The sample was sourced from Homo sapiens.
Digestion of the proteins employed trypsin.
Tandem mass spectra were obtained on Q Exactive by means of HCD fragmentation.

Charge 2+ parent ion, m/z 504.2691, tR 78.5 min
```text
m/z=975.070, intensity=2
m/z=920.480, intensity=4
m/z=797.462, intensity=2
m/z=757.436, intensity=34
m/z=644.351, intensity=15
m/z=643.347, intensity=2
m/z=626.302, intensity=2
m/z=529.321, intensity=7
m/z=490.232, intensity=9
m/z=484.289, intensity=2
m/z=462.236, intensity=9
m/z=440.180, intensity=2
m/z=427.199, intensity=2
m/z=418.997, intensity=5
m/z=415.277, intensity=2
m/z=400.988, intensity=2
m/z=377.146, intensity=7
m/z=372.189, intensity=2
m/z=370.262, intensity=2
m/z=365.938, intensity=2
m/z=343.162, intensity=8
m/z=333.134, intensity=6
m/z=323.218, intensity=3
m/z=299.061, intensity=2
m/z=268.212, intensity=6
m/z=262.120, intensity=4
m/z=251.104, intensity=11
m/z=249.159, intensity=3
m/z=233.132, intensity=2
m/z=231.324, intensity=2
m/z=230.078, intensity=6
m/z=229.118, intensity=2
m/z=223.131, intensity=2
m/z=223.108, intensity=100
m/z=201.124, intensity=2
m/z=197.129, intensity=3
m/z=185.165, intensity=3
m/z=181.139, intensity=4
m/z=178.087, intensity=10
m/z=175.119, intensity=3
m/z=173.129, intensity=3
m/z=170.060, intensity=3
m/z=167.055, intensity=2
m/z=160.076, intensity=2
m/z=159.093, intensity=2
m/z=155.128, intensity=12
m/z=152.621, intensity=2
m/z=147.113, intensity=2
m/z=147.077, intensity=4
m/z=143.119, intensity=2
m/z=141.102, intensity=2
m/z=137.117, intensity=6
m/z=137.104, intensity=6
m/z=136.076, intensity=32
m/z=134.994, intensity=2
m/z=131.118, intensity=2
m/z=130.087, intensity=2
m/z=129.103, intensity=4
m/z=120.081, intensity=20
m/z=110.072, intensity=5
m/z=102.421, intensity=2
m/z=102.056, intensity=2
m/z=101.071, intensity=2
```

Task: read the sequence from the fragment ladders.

The precursor at m/z 504.2691 with charge 2+ has a neutral mass of 1006.524 Da.

y series, reading in from the C-terminus, initial value water plus a proton (19.018):
y1 155.128: +136.110 = K(+8.01)
y2 268.212: +113.084 = L/I
y3 415.277: +147.065 = F
y4 529.321: +114.044 = N
y5 644.351: +115.030 = D
y6 757.436: +113.085 = L/I
From the last y ion up to MH+: 250.09 = a gap that may be C + F, or S + Y (this step gives no order)

Partial sequence: <gap 250.09>LDNFLK[Label:13C(6)15N(2)]. Mass does not tell L from I, so L stands for either.

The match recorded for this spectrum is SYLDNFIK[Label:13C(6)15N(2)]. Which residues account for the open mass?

- SY: calculated 250.095, observed 250.09
Calculated mass 1006.521 Da; observed 1006.524 Da.

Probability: 0.99
Assigned peaks:
223.108: a2
757.436: y6
136.076: imm Y
120.081: imm F
644.351: y5
155.128: y1
251.104: b2
490.232: internal LDNF
343.162: internal LDN
529.321: y4
377.146: internal DNF
137.117: y1-H2O
268.212: y2
230.078: internal DN
262.120: internal NF
415.277: y3
229.118: internal LD
201.124: internal LD-CO